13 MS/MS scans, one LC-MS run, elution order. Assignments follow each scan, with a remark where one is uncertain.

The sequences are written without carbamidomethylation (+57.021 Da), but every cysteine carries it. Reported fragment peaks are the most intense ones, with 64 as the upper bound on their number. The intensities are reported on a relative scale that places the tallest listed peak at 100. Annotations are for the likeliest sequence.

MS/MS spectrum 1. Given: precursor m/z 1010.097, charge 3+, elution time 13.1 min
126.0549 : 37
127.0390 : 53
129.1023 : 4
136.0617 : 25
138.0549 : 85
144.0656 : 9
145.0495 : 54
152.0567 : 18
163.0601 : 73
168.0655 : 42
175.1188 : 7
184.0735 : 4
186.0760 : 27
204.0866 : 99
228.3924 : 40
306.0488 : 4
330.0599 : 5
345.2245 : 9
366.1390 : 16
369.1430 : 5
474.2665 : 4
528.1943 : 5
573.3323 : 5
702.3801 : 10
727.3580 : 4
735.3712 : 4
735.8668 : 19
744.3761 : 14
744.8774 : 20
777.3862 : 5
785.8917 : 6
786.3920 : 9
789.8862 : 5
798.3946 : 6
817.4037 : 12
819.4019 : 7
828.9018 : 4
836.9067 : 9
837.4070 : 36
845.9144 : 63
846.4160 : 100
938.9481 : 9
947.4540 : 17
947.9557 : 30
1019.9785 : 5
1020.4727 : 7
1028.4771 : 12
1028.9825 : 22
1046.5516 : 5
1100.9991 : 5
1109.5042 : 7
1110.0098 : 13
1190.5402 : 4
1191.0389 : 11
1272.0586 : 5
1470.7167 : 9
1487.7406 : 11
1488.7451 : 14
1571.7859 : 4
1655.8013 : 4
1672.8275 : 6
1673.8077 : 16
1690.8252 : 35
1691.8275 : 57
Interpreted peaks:
oxonium HexNAc fragment: 138.05
oxonium HexNAc fragment: 144.07
oxonium HexNAc-2H2O: 168.07
y1: 175.12
oxonium HexNAc-H2O: 186.08
oxonium HexNAc: 204.09
y3: 345.22
oxonium HexHexNAc: 366.14
y4: 474.27
oxonium Hex2HexNAc: 528.19
y5: 573.33
y6: 702.38
Y0 2+: 744.38
Y0 2+ 13C: 744.88
y7: 817.40
Y1 2+: 845.91
Y1 2+ 13C: 846.42
Y2 2+: 947.45
Y2 2+ 13C: 947.96
Y3 2+: 1028.48
Y3 2+ 13C: 1028.98
y9: 1046.55
Y4 2+: 1109.50
Y4 2+ 13C: 1110.01
Y5 2+: 1190.54
Y0: 1487.74
Y0 13C: 1488.75
Y1: 1690.83
Y1 13C: 1691.83
Candidates, best first:
1) QAN[Glycan:HexNAc2Hex7]QTKDEVEGLR - 90%
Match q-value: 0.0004

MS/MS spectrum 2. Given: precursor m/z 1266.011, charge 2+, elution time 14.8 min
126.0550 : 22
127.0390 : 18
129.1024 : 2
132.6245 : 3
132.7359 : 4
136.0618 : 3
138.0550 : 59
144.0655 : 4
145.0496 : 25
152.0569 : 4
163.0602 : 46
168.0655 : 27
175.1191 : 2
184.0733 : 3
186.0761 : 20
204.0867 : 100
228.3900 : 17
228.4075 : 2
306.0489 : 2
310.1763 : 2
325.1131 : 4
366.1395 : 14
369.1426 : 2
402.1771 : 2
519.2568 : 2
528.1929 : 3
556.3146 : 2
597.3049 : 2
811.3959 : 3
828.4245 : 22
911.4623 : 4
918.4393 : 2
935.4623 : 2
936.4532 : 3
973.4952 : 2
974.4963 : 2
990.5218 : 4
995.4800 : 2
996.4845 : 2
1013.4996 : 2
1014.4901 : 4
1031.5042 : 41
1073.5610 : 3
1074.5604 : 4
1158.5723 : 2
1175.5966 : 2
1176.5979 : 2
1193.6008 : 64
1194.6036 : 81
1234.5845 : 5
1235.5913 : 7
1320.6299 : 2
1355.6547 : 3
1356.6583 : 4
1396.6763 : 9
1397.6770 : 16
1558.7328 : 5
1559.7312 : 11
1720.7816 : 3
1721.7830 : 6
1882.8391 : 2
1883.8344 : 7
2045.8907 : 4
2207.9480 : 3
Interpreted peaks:
y1-H2O: 129.10
oxonium HexNAc fragment: 138.06
oxonium HexNAc fragment: 144.07
oxonium HexNAc-2H2O: 168.07
oxonium HexNAc-H2O: 186.08
oxonium HexNAc: 204.09
y2: 310.18
oxonium HexHexNAc: 366.14
b4-H2O: 402.18
b5: 519.26
oxonium Hex2HexNAc: 528.19
y4: 556.31
Y0: 828.42
Y1: 1031.50
Y2: 1234.58
Candidates, best first:
1) N[Glycan:HexNAc2Hex8]GTFVYK - 90%
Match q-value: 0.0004

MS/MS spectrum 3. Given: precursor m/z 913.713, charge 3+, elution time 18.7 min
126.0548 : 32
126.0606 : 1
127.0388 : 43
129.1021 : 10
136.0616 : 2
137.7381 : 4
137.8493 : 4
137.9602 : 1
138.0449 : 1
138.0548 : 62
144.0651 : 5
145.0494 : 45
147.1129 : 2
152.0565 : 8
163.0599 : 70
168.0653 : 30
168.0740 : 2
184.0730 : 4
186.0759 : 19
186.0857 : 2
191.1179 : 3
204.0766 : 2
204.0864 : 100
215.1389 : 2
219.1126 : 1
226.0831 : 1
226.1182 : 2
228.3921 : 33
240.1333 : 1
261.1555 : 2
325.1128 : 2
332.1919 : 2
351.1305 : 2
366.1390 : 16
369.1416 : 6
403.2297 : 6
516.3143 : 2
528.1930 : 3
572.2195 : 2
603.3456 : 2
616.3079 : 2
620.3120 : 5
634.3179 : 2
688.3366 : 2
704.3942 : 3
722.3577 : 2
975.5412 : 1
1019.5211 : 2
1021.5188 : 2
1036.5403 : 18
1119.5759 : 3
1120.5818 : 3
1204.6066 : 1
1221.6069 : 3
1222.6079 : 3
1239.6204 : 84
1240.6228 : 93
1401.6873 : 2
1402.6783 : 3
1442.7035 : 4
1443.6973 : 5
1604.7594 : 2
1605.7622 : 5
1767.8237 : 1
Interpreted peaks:
y1-H2O: 129.10
oxonium HexNAc fragment: 138.05
oxonium HexNAc fragment: 144.07
y1: 147.11
oxonium HexNAc-2H2O: 168.07
oxonium HexNAc-H2O: 186.08
AN internal: 186.09
a2: 191.12
oxonium HexNAc: 204.09
b2: 219.11
y2: 261.16
y3: 332.19
oxonium HexHexNAc: 366.14
y4: 403.23
y5: 516.31
oxonium Hex2HexNAc: 528.19
y6: 603.35
b6-H2O: 616.31
Y1 2+: 620.31
b6: 634.32
y7: 704.39
Y0: 1036.54
Y1: 1239.62
Y1 13C: 1240.62
Y2: 1442.70
Y2 13C: 1443.70
Y3: 1604.76
Y3 13C: 1605.76
Candidates, best first:
1) AFN[Glycan:HexNAc2Hex8]TSIAANK - 90%
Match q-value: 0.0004

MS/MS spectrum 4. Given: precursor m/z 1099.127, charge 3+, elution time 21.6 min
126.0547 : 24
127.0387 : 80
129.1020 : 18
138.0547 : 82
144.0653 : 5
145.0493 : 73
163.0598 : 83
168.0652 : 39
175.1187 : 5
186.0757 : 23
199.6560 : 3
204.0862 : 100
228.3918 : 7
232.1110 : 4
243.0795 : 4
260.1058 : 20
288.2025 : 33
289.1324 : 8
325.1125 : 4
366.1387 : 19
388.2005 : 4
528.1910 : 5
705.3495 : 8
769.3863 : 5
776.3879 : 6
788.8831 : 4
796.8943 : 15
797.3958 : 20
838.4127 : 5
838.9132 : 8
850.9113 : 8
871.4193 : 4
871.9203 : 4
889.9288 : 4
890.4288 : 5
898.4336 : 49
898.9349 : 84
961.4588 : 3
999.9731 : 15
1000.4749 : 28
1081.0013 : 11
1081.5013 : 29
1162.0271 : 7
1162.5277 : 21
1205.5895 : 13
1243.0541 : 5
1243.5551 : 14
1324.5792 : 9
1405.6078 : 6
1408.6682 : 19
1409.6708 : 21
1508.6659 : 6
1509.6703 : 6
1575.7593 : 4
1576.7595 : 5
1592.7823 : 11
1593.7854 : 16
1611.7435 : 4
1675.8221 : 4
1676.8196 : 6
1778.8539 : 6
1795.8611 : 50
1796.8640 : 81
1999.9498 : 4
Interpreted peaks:
oxonium HexNAc fragment: 138.05
oxonium HexNAc fragment: 144.07
oxonium HexNAc-2H2O: 168.07
y1: 175.12
oxonium HexNAc-H2O: 186.08
oxonium HexNAc: 204.09
a2: 232.11
b2: 260.11
y2: 288.20
CK internal: 289.13
oxonium HexHexNAc: 366.14
b3: 388.20
oxonium Hex2HexNAc: 528.19
y6: 705.35
y7: 776.39
Y0 2+: 796.89
Y0 2+ 13C: 797.40
b8-NH3: 871.42
y8: 890.43
Y1 2+: 898.43
Y1 2+ 13C: 898.93
y9: 961.46
Y2 2+: 999.97
Y2 2+ 13C: 1000.47
Y3 2+: 1081.00
Y4 2+: 1162.03
y11: 1205.59
Y5 2+: 1243.05
Y5 2+ 13C: 1243.56
Y0: 1592.78
Y0 13C: 1593.79
Y1: 1795.86
Y1 13C: 1796.86
Candidates, best first:
1) VCKPFAN[Glycan:HexNAc2Hex8]ASTNDIR - 90%
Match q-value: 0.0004

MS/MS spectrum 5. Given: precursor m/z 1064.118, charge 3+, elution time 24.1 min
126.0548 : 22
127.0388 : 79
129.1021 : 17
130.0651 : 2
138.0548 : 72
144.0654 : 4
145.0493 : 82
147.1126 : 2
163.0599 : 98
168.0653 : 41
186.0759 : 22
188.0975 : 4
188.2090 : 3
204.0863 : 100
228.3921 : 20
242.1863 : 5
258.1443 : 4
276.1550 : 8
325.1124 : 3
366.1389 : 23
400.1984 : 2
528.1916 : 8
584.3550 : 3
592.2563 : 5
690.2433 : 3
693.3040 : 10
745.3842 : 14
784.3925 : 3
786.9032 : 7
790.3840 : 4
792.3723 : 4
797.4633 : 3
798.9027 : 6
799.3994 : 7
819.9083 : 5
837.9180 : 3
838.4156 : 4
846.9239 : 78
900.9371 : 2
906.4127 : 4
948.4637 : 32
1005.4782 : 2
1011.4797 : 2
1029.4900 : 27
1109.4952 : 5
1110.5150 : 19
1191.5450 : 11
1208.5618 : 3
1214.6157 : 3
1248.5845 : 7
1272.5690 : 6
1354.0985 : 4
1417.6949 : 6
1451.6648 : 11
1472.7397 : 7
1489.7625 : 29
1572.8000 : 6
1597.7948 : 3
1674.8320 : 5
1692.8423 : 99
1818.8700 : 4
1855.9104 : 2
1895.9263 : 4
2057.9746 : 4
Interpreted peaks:
y1-H2O: 129.10
oxonium HexNAc fragment: 138.05
oxonium HexNAc fragment: 144.07
y1: 147.11
oxonium HexNAc-2H2O: 168.07
oxonium HexNAc-H2O: 186.08
oxonium HexNAc: 204.09
y2-H2O: 258.14
y2: 276.16
oxonium HexHexNAc: 366.14
WVN internal: 400.20
oxonium Hex2HexNAc: 528.19
y5: 592.26
y6: 693.30
y7: 792.37
y8: 906.41
y9: 1005.48
Y0: 1248.58
Y1: 1451.66
Candidates, best first:
1) GWVNVTSNDEK, glycosylated (about 1940 Da of glycan, composition uncertain), taking the precursor as the M+2 isotope peak - 90%

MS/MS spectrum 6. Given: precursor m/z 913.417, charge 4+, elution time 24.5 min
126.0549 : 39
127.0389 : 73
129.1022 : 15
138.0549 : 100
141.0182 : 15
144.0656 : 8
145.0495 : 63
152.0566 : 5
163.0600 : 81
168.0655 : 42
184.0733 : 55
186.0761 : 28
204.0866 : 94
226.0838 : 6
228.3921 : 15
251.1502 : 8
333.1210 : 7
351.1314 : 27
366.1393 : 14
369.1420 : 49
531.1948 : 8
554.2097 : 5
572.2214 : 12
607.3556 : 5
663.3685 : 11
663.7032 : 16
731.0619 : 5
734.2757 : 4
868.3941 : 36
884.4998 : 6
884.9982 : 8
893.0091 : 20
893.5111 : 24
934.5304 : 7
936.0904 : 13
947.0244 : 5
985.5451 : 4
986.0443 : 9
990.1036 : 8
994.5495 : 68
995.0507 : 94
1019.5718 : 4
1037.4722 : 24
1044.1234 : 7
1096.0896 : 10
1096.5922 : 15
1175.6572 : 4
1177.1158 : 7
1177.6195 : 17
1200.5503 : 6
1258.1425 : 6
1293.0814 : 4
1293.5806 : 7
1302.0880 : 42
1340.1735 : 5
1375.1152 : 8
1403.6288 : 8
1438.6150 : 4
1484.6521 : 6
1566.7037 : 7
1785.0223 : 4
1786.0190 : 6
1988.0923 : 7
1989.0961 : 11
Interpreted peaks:
y1-H2O: 129.10
oxonium HexNAc fragment: 138.05
oxonium HexNAc fragment: 144.07
oxonium HexNAc-2H2O: 168.07
oxonium HexNAc-H2O: 186.08
oxonium HexNAc: 204.09
b2: 251.15
oxonium HexHexNAc: 366.14
b5: 607.36
Y1 3+: 663.37
Y1 3+ 13C: 663.70
Y2 3+: 731.06
Y0 2+: 893.01
Y0 2+ 13C: 893.51
Y1 2+: 994.55
Y1 2+ 13C: 995.05
b9: 1019.57
Y2 2+: 1096.09
Y2 2+ 13C: 1096.59
b11: 1175.66
Y3 2+: 1177.12
Y3 2+ 13C: 1177.62
Y4 2+: 1258.14
Y0: 1785.02
Y0 13C: 1786.02
Y1: 1988.09
Y1 13C: 1989.10
Candidates, best first:
1) LHDKINGQIGVHIVN[Glycan:HexNAc2Hex9]K selected as M+1 - 90%
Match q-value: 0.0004

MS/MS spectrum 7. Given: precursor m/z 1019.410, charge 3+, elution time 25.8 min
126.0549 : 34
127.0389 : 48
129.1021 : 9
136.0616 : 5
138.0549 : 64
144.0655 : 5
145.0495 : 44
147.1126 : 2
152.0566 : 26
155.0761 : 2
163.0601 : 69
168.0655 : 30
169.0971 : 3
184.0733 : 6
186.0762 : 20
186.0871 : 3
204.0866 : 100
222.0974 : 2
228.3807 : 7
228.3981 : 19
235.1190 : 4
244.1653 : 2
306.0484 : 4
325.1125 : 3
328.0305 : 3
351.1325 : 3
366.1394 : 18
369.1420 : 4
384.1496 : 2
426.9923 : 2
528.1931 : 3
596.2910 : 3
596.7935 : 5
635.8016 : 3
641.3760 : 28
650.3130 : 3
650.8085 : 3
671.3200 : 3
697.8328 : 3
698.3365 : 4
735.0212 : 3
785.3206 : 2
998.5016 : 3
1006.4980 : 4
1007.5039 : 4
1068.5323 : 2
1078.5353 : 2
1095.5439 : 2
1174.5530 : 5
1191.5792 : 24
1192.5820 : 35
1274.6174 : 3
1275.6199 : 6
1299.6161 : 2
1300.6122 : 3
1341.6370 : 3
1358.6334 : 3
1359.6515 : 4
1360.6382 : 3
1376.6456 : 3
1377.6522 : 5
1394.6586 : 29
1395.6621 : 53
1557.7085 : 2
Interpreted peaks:
y1-H2O: 129.10
oxonium HexNAc fragment: 138.05
oxonium HexNAc fragment: 144.07
y1: 147.11
oxonium HexNAc-2H2O: 168.07
oxonium HexNAc-H2O: 186.08
b2: 186.09
oxonium HexNAc: 204.09
PH internal: 235.12
oxonium HexHexNAc: 366.14
oxonium Hex2HexNAc: 528.19
Y0 2+: 596.29
y5: 641.38
Y1 2+: 697.83
Y1 2+ 13C: 698.34
b7: 785.32
y8: 1006.50
y8 13C: 1007.50
Y0: 1191.58
Y1: 1394.66
Candidates, best first:
1) N[Glycan:HexNAc2Hex9]ASYDPHLFK - 90%
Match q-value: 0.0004 | Organism: Spodoptera frugiperda

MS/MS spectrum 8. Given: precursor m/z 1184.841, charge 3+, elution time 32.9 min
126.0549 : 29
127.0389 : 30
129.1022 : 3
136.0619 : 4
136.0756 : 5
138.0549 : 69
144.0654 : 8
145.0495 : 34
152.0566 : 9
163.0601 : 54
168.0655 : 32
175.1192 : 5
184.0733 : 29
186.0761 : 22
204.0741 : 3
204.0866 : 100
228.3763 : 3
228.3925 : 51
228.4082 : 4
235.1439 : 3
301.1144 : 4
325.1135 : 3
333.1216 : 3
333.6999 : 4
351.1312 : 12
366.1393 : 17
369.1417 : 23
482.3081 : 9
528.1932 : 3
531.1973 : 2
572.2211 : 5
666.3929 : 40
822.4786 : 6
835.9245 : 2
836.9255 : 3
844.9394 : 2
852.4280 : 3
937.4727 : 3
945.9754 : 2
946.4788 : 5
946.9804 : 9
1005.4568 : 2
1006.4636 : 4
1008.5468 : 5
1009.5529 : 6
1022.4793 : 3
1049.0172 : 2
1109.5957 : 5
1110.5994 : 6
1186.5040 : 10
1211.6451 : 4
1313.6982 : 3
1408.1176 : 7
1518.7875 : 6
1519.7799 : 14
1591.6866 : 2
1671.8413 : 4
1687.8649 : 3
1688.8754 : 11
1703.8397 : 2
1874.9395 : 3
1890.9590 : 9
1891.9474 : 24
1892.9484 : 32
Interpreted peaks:
Y immonium: 136.08
oxonium HexNAc fragment: 138.05
oxonium HexNAc fragment: 144.07
oxonium HexNAc-2H2O: 168.07
y1: 175.12
oxonium HexNAc-H2O: 186.08
oxonium HexNAc: 204.09
a2: 235.14
y6 2+: 333.70
oxonium HexHexNAc: 366.14
y4: 482.31
oxonium Hex2HexNAc: 528.19
y6: 666.39
y8: 822.48
Y1 2+: 945.98
Y1 2+ 13C: 946.48
Y1 2+ 13C2: 946.98
b10-NH3: 1005.46
y10: 1008.55
b10: 1022.48
y11: 1109.60
y11 13C: 1110.60
Y0: 1687.86
Y1: 1890.96
Candidates, best first:
1) YVN[Glycan:HexNAc2Hex9]TTTGEGVPSPPIR - 90%
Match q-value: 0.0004

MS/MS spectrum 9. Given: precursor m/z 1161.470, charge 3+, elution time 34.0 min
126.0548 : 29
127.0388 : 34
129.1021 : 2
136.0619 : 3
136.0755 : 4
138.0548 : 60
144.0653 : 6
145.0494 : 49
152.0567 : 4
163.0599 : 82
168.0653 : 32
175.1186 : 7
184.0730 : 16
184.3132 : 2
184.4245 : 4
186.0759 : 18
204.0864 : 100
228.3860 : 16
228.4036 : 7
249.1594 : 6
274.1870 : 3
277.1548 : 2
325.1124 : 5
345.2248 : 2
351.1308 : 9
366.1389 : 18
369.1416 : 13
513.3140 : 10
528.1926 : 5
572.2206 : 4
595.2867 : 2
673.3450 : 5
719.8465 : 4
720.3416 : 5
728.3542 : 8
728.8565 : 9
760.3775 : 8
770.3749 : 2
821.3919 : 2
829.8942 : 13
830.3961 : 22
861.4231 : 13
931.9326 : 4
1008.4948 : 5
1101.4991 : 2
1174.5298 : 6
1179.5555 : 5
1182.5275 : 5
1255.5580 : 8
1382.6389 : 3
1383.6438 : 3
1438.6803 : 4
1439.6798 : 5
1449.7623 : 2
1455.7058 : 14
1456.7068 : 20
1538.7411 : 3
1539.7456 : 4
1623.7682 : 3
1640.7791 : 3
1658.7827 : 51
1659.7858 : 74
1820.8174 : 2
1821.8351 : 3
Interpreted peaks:
Y immonium: 136.08
oxonium HexNAc fragment: 138.05
oxonium HexNAc fragment: 144.07
oxonium HexNAc-2H2O: 168.07
y1: 175.12
oxonium HexNAc-H2O: 186.08
oxonium HexNAc: 204.09
a2: 249.16
y2: 274.19
b2: 277.15
y3: 345.22
oxonium HexHexNAc: 366.14
y5: 513.31
oxonium Hex2HexNAc: 528.19
b5: 595.29
y6: 673.35
Y0 2+: 728.35
Y0 2+ 13C: 728.86
y7: 760.38
Y1 2+: 829.89
Y1 2+ 13C: 830.40
y8: 861.42
y9: 1008.49
y11: 1179.56
b11: 1182.53
Y0: 1455.71
Y0 13C: 1456.71
Y1: 1658.78
Y1 13C: 1659.79
Candidates, best first:
1) LYGN[Glycan:HexNAc2Hex10]FTSCPAAVR - 90%
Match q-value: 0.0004

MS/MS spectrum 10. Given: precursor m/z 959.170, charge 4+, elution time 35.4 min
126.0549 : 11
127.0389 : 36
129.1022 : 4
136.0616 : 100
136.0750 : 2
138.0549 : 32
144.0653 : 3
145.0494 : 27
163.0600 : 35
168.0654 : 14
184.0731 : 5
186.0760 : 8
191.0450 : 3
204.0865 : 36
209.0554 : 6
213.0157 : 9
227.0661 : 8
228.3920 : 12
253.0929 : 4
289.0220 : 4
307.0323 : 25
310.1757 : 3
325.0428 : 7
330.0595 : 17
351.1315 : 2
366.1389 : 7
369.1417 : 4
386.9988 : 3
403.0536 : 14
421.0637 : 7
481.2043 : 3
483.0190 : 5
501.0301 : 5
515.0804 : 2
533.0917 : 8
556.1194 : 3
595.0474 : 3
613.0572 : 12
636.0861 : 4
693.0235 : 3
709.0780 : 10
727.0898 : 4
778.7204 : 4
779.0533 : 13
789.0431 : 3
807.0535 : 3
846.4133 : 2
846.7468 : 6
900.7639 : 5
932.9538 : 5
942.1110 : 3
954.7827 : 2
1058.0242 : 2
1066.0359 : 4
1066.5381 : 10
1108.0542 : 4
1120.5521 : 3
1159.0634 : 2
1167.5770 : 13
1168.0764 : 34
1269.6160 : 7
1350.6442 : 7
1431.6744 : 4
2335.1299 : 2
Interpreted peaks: none
Candidates, best first: unidentified

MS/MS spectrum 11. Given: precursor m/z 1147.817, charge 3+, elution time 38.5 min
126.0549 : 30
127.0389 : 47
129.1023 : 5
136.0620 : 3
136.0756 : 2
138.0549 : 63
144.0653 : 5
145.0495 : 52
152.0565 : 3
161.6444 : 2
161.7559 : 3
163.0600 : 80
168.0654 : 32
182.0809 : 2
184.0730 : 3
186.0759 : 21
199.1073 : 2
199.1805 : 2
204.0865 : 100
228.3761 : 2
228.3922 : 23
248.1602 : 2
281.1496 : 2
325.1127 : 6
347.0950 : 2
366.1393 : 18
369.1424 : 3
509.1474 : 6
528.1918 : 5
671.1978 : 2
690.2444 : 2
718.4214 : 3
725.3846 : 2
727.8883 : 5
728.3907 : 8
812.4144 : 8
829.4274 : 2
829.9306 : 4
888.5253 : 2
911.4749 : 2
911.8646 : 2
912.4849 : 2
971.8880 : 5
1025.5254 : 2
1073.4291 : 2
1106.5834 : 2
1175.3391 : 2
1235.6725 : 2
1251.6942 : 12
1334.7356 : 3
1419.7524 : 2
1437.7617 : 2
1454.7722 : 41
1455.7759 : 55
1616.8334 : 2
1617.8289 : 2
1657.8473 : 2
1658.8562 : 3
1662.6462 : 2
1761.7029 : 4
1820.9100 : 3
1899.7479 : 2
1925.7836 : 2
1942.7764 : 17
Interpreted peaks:
y1-H2O: 129.10
Y immonium: 136.08
oxonium HexNAc fragment: 138.05
oxonium HexNAc fragment: 144.07
oxonium HexNAc-2H2O: 168.07
oxonium HexNAc-H2O: 186.08
a2: 199.18
oxonium HexNAc: 204.09
y2: 248.16
oxonium HexHexNAc: 366.14
oxonium Hex2HexNAc: 528.19
y6: 725.38
Y1 2+: 727.89
b7: 728.39
y7: 812.41
Y2 2+: 829.43
Y2 2+ 13C: 829.93
y8: 911.47
y8 13C: 912.48
y9: 1025.53
Y0: 1251.69
Y1: 1454.77
Y1 13C: 1455.78
Y2: 1657.85
Y2 13C: 1658.86
Candidates, best first:
1) LLN[Glycan:HexNAc2Hex11]VSSNYLTK selected as M+1 - 90%
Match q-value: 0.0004

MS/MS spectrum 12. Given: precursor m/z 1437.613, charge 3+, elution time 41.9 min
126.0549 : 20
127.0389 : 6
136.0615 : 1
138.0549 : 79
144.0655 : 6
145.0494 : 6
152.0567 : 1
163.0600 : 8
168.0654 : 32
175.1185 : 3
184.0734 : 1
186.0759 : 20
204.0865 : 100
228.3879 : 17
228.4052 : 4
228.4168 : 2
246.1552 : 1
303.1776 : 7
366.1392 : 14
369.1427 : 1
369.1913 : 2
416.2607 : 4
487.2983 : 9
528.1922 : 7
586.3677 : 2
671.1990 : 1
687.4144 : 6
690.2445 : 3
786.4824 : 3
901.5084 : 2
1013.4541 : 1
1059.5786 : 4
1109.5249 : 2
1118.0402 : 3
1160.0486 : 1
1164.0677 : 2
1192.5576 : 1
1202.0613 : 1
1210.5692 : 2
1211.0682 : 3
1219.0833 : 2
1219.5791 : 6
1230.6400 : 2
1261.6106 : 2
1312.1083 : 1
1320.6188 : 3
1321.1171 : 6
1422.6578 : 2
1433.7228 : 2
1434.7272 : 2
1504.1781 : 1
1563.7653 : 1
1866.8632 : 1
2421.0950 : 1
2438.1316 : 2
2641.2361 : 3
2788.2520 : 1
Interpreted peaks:
oxonium HexNAc fragment: 138.05
oxonium HexNAc fragment: 144.07
oxonium HexNAc-2H2O: 168.07
y1: 175.12
oxonium HexNAc-H2O: 186.08
oxonium HexNAc: 204.09
y2: 246.16
y3: 303.18
oxonium HexHexNAc: 366.14
b3-H2O: 369.19
y4: 416.26
y5: 487.30
oxonium Hex2HexNAc: 528.19
y6: 586.37
y7: 687.41
y8: 786.48
y9: 901.51
y11: 1059.58
Y1 2+: 1219.08
y13: 1230.64
Y2 2+: 1320.62
Y2 2+ 13C: 1321.12
Candidates, best first:
1) WTVANSSEEGNGTDVTVALGAR with an N-glycan of about 2077 Da, composition not settled - 90%

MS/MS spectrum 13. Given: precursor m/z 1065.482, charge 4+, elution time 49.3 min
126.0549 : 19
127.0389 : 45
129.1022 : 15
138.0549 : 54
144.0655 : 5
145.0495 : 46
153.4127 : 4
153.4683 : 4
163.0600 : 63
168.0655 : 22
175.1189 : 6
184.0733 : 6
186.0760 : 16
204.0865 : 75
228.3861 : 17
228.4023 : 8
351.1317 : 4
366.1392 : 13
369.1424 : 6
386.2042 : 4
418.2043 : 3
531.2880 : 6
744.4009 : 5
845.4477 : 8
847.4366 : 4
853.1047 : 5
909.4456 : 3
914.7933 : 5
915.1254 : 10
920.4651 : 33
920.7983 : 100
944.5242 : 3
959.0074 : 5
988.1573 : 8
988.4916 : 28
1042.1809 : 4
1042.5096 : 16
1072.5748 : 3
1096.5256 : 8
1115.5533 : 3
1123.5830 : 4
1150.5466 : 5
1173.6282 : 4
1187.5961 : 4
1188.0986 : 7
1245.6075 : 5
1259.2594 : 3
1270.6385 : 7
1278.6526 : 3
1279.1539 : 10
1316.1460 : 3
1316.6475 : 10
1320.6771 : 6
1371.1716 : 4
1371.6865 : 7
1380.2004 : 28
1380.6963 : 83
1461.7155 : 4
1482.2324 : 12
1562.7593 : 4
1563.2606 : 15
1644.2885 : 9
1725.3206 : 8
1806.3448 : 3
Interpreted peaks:
oxonium HexNAc fragment: 138.05
oxonium HexNAc fragment: 144.07
oxonium HexNAc-2H2O: 168.07
y1: 175.12
oxonium HexNAc-H2O: 186.08
oxonium HexNAc: 204.09
oxonium HexHexNAc: 366.14
b4: 386.20
y3: 418.20
y4: 531.29
y6: 744.40
y7: 845.45
b16-H2O 2+: 847.44
Y1 3+: 920.47
Y1 3+ 13C: 920.80
y8: 944.52
Y2 3+: 988.16
Y3 3+: 1042.18
y9: 1072.57
y10: 1173.63
Y0 2+: 1278.65
Y1 2+: 1380.20
Y1 2+ 13C: 1380.70
Y3 2+: 1562.76
Candidates, best first:
1) KAADEAEEGVRN[Glycan:HexNAc2Hex8]ITQVTNVLNER - 90%
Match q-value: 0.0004

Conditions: The study's record names Spodoptera frugiperda and Trichoplusia ni. The sample: strain: Sf9; material: whole cell lysate; medium: IPL-41 medium without additives; time: 4 days; extract: tryptic glycopeptides, IP-HILIC enriched; fraction: IP-HILIC fraction 37. Peptides were generated by digestion with trypsin. The peptides were measured on Orbitrap Exploris 480.